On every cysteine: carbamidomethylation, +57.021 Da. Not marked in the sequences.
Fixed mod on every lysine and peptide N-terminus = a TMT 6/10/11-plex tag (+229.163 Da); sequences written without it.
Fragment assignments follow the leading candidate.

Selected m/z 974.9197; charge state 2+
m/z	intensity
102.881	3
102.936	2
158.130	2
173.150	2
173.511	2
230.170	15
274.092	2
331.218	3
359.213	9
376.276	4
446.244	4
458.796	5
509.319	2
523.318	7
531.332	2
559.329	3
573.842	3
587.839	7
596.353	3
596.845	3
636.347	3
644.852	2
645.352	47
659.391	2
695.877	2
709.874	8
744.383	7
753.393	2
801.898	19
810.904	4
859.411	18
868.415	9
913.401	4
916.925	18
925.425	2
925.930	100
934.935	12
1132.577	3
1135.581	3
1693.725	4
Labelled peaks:
| m/z | ion |
|---|---|
| 359.213 | b1 |
| 446.244 | b2 |
| 559.329 | b3 |
| 587.839 | b6++ |
| 645.352 | b7++ |
| 709.874 | b8++ |
| 636.347 | b7-H2O++ |
| 744.383 | b9-H3PO4++ |
| 801.898 | b10-H3PO4++ |
| 859.411 | b11-H3PO4++ |
| 331.218 | a1 |
| 531.332 | a3 |
| 925.930 | parent-H3PO4++ |
| 230.170 | whole tag |
Rank 1: ESLKEEDES(+79.97)DDD [99%]
Modifications: phosphorylation on S9; Molecular formula: C70[13C]8H124N15[15N]2O38P; Precursor mass error: +0.4 ppm; Bond coverage: 6 of 11; Source protein: Proteasome subunit alpha type-3 (PSMA3, P25788); Location: 242-253; Peptide ends: one end was not made by the enzyme

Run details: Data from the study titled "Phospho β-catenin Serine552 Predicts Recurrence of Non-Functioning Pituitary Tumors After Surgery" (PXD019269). Organism of origin: Homo sapiens. SDS lysis of frozen tumour tissue, pooling per subgroup, trypsin digestion, TMT 4-plex labelling, basic pH RP fractionation into 12 fractions, TiO2 phosphopeptide enrichment; nanoLC-MS/MS on Orbitrap Fusion/Velos, HCD, data-dependent. Sample conditions: material: pituitary tumour tissue; clinical group: non-functioning pituitary tumour; extract: TiO2 phosphopeptide enrichment; tmt channels: non-invasive/non-recurrent (126), invasive (127, 129), recurrent (130); fraction: bRPLC fraction 7. Proteins were proteolysed with trypsin. The experiment used HCD for fragmentation.